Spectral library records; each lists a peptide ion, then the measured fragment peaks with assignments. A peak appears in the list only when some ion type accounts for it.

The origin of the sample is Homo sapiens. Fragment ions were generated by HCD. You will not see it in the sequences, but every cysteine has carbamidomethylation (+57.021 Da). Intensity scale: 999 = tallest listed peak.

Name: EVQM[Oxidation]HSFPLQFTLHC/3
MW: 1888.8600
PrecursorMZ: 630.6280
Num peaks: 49
101.072 335 Q immonium
102.055 130 a1
110.072 826 H immonium
120.081 795 F immonium
179.049 225 y1
183.149 408 int PL-CO
187.144 30 int TL-CO
200.140 82 int VQ-CO
201.124 492 a2
211.108 97 b2-H2O
211.144 203 int PL
215.139 43 int TL
223.156 57 int LH-CO
225.098 61 int HS
228.134 72 int VQ
229.118 49 b2
242.150 68 int LQ
251.150 205 int LH
276.134 51 int QF
285.102 64 int M[Oxidation]H
298.097 110 y2-H2O
316.107 999 y2
339.167 90 b3-H2O
339.203 129 int PLQ
352.198 77 int TLH
394.181 106 y6-H2O++
429.192 220 y3
486.716 27 b8++
499.267 109 int FTLH
508.254 96 y8++
530.239 293 y4
623.262 79 b5-H2O
641.271 26 b5
659.299 59 y5-H2O
677.308 479 y5
710.292 245 b6-H2O
728.304 97 b6
787.356 160 y6-H2O
788.339 381 y6-NH3
805.367 247 y6
811.368 60 b7-CH4SO
822.874 28 y13-NH3++
847.377 47 a7
857.362 643 b7-H2O
875.372 289 b7
918.451 83 y7
1015.502 131 y8
1067.498 60 b9-H2O
1085.514 29 b9
Posterior probability: 0.99

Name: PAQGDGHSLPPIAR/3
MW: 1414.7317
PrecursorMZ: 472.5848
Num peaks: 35
110.072 167 H immonium
141.102 199 a2
169.097 145 b2
175.119 140 y1
195.087 32 int GH
195.113 31 int PP
200.103 19 int AQ
228.650 17 y4++
246.156 35 y2
277.176 214 y5++
297.157 59 b3
332.146 178 b7++
366.656 236 b8-H2O++
375.662 261 b8++
423.200 45 b9-H2O++
439.268 18 y4-NH3
445.764 17 y8++
456.293 241 y4
466.582 15 prec-H2O+++
469.203 33 b5
523.270 73 y10-NH3++
536.320 80 y5-NH3
551.298 17 y11-H2O++
553.345 999 y5
560.300 69 y11++
615.327 60 y12-H2O++
615.819 137 y12-NH3++
650.840 32 y13-H2O++
659.848 107 y13++
660.353 119 y13++ isotope
663.285 18 b7
666.429 154 y6
750.315 49 b8
753.460 280 y7
863.395 16 b9
Posterior probability: 0.99